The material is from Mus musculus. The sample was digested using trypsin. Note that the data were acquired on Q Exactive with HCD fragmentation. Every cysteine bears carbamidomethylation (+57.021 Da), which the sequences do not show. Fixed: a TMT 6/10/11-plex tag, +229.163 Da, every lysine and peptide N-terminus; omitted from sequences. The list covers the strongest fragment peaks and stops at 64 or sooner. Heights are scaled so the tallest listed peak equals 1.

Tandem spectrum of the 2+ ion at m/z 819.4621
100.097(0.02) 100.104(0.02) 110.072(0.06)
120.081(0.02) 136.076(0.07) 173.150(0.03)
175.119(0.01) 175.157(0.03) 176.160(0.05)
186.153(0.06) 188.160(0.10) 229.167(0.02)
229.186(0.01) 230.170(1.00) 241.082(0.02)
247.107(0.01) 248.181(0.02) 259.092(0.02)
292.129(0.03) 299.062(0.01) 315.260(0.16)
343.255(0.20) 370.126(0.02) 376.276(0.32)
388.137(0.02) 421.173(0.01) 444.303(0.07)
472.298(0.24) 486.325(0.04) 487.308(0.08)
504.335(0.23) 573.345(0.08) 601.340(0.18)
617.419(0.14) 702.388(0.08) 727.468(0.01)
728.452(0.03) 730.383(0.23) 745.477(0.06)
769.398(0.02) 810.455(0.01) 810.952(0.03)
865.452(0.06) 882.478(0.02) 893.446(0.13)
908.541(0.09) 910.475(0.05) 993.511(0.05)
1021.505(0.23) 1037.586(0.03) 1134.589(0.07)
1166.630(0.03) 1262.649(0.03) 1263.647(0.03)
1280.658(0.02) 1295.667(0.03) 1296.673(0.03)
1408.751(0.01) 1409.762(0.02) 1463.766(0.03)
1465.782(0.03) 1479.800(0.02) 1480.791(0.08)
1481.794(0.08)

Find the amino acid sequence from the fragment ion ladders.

Precursor neutral mass is 1636.910 Da (m/z 819.4621, charge state 2+).

y series from the C-terminal end, starting value H2O + H+ (19.018):
y1 376.276: +357.258 = K(+229.16)
y2 504.335: +128.059 = Q
y3 617.419: +113.084 = L/I
y4 745.477: +128.058 = Q
y5 908.541: +163.064 = Y
y6 1037.586: +129.045 = E
y7 1166.630: +129.044 = E
y8 1295.667: +129.037 = E
From the last y ion to the intact peptide (MH+): 342.25 = L/I with the terminal +229.16

b series (read from the N-terminus; start 1.007, a proton):
b1 343.255: +342.248 = L/I with the terminal +229.16
b2 472.298: +129.043 = E
b3 601.340: +129.042 = E
b4 730.383: +129.043 = E
b5 893.446: +163.063 = Y
b6 1021.505: +128.059 = Q
b7 1134.589: +113.084 = L/I
b8 1262.649: +128.060 = Q
Step from the last b ion to MH+ less water: 357.26 = K(+229.16)

The matched peptide is LEEEYQIQK, calculated mass 1636.908 Da. Caveat: nothing in these steps tells L from I.

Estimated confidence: 0.99
Fragment annotation: 136.08 -> Y immonium, 230.17 -> tag ion, 241.08 -> internal EE-H2O, 259.09 -> internal EE, 292.13 -> internal YQ, 315.26 -> a1, 343.26 -> b1, 370.13 -> internal EEE-H2O, 376.28 -> y1, 388.14 -> internal EEE, 421.17 -> internal EYQ, 444.30 -> a2, 472.30 -> b2, 486.33 -> y2-H2O, 487.31 -> y2-NH3, 504.34 -> y2, 573.35 -> a3, 601.34 -> b3, 617.42 -> y3, 702.39 -> a4, 727.47 -> y4-H2O, 728.45 -> y4-NH3, 730.38 -> b4, 745.48 -> y4, 810.46 -> precursor-H2O++, 810.95 -> precursor-NH3++, 865.45 -> a5, 893.45 -> b5, 908.54 -> y5, 993.51 -> a6, 1021.51 -> b6, 1037.59 -> y6, 1134.59 -> b7, 1166.63 -> y7, 1262.65 -> b8, 1263.65 -> b8 isotope, 1295.67 -> y8, 1296.67 -> y8 isotope